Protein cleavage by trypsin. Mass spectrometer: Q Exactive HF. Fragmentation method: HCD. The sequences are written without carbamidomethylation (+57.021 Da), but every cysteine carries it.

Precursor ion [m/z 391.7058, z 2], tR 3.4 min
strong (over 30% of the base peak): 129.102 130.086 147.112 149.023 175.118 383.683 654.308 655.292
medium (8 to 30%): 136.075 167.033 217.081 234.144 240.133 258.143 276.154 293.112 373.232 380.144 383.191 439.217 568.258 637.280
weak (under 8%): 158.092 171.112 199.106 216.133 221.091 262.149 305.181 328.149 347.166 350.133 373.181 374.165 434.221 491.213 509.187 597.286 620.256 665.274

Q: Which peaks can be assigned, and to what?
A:
147.112 y1
234.144 y2
305.181 y3
434.221 y4
597.286 y5
654.308 y6
129.102 y1-H2O
130.086 y1-NH3
216.133 y2-H2O
637.280 y6-NH3
383.191 precursor-NH3++
350.133 int GYE
136.075 imm. Y

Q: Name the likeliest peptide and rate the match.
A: KGYEASK, probability 0.99

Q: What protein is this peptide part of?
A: Nebulin (Neb, A0A571BF58), residues 1611 to 1617.

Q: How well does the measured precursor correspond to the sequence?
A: The theoretical value, m/z 391.7058, yields a relative error of 0.0 ppm.

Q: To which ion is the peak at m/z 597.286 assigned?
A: The ion at m/z 597.286 is y5, corresponding to the last 5 residues (YEASK), charge 1+.

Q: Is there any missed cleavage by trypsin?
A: Total missed: 1 (after K1).